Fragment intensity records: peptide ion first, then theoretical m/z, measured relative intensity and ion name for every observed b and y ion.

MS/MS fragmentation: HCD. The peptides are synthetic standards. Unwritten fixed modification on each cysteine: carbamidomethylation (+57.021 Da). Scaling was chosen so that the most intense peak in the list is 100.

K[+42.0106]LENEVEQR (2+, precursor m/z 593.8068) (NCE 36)
175.119 13 y1
284.197 19 b2
303.178 30 y2
413.239 11 b3
432.220 14 y3
527.282 1 b4
531.289 22 y4
656.325 3 b5
660.331 12 y5
774.374 39 y6
903.417 100 y7
1016.501 35 y8

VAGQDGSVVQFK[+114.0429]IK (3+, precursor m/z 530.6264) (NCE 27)
147.113 19 y1
171.113 31 b2
228.134 21 b3
260.197 23 y2
356.193 5 b4
389.235 8 y5^2
438.769 14 y6^2
488.303 8 y7^2
502.335 28 y3
615.273 24 b7
649.403 79 y4
681.872 17 y11^2
710.383 29 y12^2
714.342 49 b8
745.902 44 y13^2
777.462 100 y5
813.410 14 b9
876.530 60 y6
975.599 13 y7
1119.652 7 y9
1234.679 11 y10

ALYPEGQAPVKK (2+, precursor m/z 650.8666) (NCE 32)
147.113 8 y1
185.128 26 b2
275.208 11 y2
348.192 4 b3
428.748 2 y8^2
471.329 32 y4
477.274 70 y9^2
542.366 11 y5
558.806 20 y10^2
670.425 2 y6
727.446 33 y7
856.489 24 y8
953.541 100 y9
1116.605 12 y10

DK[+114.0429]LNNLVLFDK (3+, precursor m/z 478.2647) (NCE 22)
147.113 3 y1
261.650 5 y4^2
262.140 8 y2
311.184 5 y5^2
350.175 11 b5^2
358.172 3 b2
367.726 2 y6^2
406.717 16 b6^2
409.208 21 y3
456.251 4 b7^2
471.256 3 b3
522.292 98 y4
538.311 1 y9^2
585.299 4 b4
621.361 100 y5
699.342 60 b5
734.445 5 y6
812.426 29 b6
848.488 2 y7
911.495 4 b7